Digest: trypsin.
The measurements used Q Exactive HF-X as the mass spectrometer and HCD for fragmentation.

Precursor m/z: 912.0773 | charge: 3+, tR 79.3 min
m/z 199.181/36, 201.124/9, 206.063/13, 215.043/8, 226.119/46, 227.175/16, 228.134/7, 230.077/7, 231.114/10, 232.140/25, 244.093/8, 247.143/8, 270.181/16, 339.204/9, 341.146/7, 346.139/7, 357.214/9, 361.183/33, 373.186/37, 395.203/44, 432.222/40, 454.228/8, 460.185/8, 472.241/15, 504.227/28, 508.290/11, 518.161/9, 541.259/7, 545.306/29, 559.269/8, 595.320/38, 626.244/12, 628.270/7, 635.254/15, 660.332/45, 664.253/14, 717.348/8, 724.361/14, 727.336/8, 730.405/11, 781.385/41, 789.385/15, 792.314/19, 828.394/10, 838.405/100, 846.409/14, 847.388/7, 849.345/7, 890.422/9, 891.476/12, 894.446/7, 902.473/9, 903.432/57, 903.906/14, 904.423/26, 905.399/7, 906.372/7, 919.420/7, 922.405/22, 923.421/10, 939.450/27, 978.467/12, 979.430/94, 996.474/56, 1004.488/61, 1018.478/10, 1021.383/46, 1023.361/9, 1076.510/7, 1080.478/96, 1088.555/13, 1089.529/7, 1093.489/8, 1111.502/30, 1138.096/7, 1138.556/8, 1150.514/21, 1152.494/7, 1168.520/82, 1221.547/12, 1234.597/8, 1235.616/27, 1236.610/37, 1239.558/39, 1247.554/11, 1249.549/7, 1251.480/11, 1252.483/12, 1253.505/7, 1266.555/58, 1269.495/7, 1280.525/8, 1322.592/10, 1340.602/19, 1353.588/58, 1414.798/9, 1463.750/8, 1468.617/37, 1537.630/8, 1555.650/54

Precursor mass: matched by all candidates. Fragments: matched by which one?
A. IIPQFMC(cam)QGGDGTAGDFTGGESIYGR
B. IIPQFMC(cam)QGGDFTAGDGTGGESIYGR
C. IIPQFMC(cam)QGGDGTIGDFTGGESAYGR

Result: B, IIPQFMC(cam)QGGDFTAGDGTGGESIYGR.

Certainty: 99%
Fragment matches: 199.18 is a2, 227.18 is b2, 230.08 is int GGD, 232.14 is y2, 244.09 is int AGD, 339.20 is int IPQ, 373.19 is int PQF, 395.20 is y3, 504.23 is int PQFM, 508.29 is y4, 595.32 is y5, 664.25 is int PQFMC(cam), 724.36 is y6, 781.39 is y7, 792.31 is int PQFMC(cam)Q, 838.41 is y8, 890.42 is b7, 939.45 is y9, 978.47 is y10-18, 996.47 is y10, 1018.48 is b8, 1093.49 is y11-18, 1111.50 is y11, 1150.51 is y12-18, 1168.52 is y12, 1221.55 is y13-18, 1239.56 is y13, 1247.55 is b11, 1322.59 is y14-18, 1340.60 is y14